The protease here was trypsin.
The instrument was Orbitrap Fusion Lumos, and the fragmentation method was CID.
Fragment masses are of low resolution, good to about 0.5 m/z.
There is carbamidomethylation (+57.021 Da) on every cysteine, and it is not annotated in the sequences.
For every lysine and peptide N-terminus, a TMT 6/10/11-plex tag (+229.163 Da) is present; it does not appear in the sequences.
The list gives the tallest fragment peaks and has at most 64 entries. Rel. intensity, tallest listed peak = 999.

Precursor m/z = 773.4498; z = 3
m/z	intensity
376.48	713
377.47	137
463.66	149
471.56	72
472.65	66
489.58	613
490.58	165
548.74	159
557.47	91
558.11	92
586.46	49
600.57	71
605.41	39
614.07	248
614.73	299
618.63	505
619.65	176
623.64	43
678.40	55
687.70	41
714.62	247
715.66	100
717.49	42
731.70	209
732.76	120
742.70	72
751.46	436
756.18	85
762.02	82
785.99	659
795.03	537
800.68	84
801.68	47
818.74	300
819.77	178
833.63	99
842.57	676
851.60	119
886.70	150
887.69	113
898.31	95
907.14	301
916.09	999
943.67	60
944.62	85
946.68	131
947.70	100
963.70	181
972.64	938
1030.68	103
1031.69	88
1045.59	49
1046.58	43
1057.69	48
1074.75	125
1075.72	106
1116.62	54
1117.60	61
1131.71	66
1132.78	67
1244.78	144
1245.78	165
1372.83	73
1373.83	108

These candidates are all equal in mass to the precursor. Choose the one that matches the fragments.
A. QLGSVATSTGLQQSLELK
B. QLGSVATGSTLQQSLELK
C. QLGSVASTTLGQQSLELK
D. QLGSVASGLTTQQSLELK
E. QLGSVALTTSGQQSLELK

B, i.e. QLGSVATGSTLQQSLELK. Compare the matched b and y ions: 13 for A, 15 for B, 12 for C, 11 for D and 13 for E.

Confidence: secure
Peaks accounted for: y1 at 376.48, y2 at 489.58, y3 at 618.63, y4 at 731.70, y5 at 818.74, y6 at 946.68, y7 at 1074.75, b5 at 714.62, b7 at 886.70, b8 at 943.67, b9 at 1030.68, b10 at 1131.71, b11 at 1244.78, b12 at 1372.83, y3-H2O at 600.57, y5-H2O at 800.68, b10-H2O++ at 557.47, b11-H2O++ at 614.07, y1 M+1 at 377.47, y2 M+1 at 490.58, y3 M+1 at 619.65, b5 M+1 at 715.66, y4 M+1 at 732.76, y5 M+1 at 819.77, y6 M+1 at 947.70, y7 M+1 at 1075.72